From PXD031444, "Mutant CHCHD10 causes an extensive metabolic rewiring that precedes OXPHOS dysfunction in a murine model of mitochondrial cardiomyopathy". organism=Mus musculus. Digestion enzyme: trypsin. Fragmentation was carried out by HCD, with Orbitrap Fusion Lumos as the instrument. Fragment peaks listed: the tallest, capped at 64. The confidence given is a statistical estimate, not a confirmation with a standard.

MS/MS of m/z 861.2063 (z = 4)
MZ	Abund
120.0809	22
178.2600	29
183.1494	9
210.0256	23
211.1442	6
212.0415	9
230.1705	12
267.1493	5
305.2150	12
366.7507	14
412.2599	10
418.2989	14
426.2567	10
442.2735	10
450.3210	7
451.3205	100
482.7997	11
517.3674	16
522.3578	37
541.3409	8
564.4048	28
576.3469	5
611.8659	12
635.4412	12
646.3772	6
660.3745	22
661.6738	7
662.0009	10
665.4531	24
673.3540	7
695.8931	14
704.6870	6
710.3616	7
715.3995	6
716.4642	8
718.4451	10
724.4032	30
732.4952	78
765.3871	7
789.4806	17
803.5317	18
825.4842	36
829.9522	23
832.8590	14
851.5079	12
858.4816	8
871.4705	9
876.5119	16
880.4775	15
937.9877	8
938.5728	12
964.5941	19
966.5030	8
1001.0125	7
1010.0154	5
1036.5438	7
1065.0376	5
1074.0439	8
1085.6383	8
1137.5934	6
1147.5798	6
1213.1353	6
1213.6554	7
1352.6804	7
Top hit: (tmtpro)-HVGPGVLSM(ox)ANAGPNTNGSQFFIC(cam)TIK(tmtpro)
Estimated probability: 90%
PTMs: a TMTpro tag on the N-terminus, oxidation on M9, carbamidomethylation on C24 and a TMTpro tag on K27; Precursor error: +3.8 ppm; Cleavages seen: 11 of 26; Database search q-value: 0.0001; From protein: Peptidyl-prolyl cis-trans isomerase F, mitochondrial (Ppif, Q99KR7); Protein positions: 133-159; Protein's organism: Mus musculus; Stretches of unproven order: G3-V6, S8-G18, S19-F21
Annotated peaks:
y1	451.3205
y4	825.4842
y9++	724.4032
y2	564.4048
y3	665.4531
immonium F	120.0809
b7	964.5941
whole tag	305.2150
b6	851.5079
y5	938.5728
b7++	482.7997
b6++	426.2567
b1	442.2735
b2	541.3409
y6	1085.6383
y9-H2O++	715.3995